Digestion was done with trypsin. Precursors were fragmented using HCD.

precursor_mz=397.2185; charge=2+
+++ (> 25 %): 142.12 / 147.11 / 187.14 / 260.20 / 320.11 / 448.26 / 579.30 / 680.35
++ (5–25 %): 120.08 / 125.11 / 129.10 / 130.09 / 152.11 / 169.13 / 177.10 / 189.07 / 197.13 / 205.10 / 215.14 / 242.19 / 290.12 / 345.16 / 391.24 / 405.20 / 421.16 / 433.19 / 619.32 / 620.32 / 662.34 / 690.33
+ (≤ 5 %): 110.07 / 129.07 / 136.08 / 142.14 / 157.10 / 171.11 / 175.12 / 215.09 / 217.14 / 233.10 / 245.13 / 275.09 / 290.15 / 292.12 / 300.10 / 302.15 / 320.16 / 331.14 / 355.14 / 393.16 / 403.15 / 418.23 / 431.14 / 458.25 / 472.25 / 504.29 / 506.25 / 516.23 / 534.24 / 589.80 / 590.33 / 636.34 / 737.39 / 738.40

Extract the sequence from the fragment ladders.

With a charge of 2+, the precursor at m/z 397.2185 amounts to 792.422 Da as a neutral molecule.

y ions, from the C-terminus, starting at water plus a proton (19.018):
y1 147.11: +128.09 = K
y2 260.20: +113.09 = L/I
y3 391.24: +131.04 = M
y4 448.26: +57.02 = G
y5 579.30: +131.04 = M
y6 680.35: +101.05 = T
Gap between the last y ion and the whole peptide (MH+): 113.08 = L/I

The b series goes from the N-terminus, and its starting value is a proton (1.007):
b2 215.14: +214.13 = a gap (could be L/I + T, in either order)
b(n) 534.24: +319.10 = a gap, not read here
Subtracting water and the last b ion from MH+: 241.18 = a gap (could be K + L/I, in either order)

Spectrum assigned to LTMGMLK (calc. 792.424 Da). The mass differences alone cannot distinguish L from I.

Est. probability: 99%
Assignments:
y6+ 680.35
y5+ 579.30
a2+ 187.14
y4+ 448.26
y2+ 260.20
int. MGM 320.11
y1+ 147.11
b2+ 215.14
y1-H2O+ 129.10
int. TMG 290.12
int. MG 189.07
y1-NH3+ 130.09
y3+ 391.24
int. TMGM 421.16
int. TM-CO 205.10
b2-H2O+ 197.13
y6-H2O+ 662.34
y2-H2O+ 242.19
int. MGML 433.19
int. GML 302.15
b5-H2O+ 516.23
a5+ 506.25
int. ML-CO 217.14
int. TM 233.10
int. TM-H2O 215.09
b5+ 534.24
y5++ 290.15
int. ML 245.13